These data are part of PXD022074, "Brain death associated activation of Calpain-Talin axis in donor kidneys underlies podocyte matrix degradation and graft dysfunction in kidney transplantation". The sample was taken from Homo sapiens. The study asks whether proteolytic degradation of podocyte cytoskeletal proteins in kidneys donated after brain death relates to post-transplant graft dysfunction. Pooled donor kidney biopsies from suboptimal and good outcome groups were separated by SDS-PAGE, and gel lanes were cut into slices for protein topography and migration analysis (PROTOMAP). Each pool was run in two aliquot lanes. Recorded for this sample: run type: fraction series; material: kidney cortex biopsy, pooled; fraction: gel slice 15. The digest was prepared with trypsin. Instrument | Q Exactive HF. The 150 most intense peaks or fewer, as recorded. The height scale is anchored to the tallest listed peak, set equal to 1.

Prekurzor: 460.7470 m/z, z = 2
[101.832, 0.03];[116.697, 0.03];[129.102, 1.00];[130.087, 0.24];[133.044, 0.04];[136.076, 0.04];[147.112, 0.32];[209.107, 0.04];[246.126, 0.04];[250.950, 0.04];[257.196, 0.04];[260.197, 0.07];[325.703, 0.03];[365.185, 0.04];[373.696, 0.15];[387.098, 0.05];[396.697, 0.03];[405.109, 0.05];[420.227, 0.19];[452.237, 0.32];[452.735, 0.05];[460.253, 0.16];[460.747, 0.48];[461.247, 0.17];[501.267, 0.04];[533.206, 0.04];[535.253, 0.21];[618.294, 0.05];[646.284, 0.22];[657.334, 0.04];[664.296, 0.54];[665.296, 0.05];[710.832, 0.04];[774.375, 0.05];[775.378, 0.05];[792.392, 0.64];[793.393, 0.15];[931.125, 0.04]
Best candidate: KKEDC[Carbamidomethyl]LK - 99%
PTMs: carbamidomethylation on C5; Molecular formula: C38H69N11O13S; Calculated monoisotopic mass: 919.4797 Da; Mass error: -0.3 ppm; Cleavages seen: 6 of 6; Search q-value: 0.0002; From protein: Protein FAM98B (FAM98B, Q52LJ0); Organism: Homo sapiens; Neutral mass: 919.479 Da; Order not shown by the fragments: none
Fragment matches:
129.102 → y1-H2O
792.392 → y6
664.296 → y5
460.747 → precursor²⁺
147.112 → y1
452.237 → precursor-NH3²⁺
130.087 → y1-NH3
646.284 → y5-H2O
535.253 → y4
420.227 → y3
461.247 → precursor²⁺ isotope
793.393 → y6 isotope
260.197 → y2
405.109 → internal EDC[Carbamidomethyl]
665.296 → y5 isotope
452.735 → precursor-NH3²⁺ isotope
387.098 → internal EDC[Carbamidomethyl]-H2O
774.375 → b6
257.196 → b2
501.267 → b4
133.044 → C(cam) immonium
396.697 → y6²⁺